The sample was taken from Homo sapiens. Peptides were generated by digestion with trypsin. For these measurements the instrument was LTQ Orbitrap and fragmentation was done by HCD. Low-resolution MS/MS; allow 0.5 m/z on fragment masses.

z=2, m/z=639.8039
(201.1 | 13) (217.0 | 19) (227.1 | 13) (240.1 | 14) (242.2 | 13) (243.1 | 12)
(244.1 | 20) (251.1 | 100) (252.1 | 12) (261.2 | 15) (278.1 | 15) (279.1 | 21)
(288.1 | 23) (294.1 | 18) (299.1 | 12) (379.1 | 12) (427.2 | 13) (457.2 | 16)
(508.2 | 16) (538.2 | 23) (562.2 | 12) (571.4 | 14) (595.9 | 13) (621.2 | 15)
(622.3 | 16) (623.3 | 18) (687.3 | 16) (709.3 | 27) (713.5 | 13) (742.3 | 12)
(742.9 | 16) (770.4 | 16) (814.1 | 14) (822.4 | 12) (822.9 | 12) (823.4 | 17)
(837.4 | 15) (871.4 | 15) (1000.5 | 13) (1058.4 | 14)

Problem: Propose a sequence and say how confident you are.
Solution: DYETAKNYFK, 99%

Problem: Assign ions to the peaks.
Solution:
  251.1 a2
  279.1 b2
  294.1 y2
  457.2 y3
  770.4 y6
  871.4 y7
  571.4 y4
  1000.5 y8
  822.4 b7
  562.2 b5-H2O

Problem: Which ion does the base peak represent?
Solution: m/z 251.1, ion a2, the first 2 residues (DY), charge 1+, minus CO.

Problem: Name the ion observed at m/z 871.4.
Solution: m/z 871.4, ion y7, the last 7 residues (TAKNYFK), charge 1+.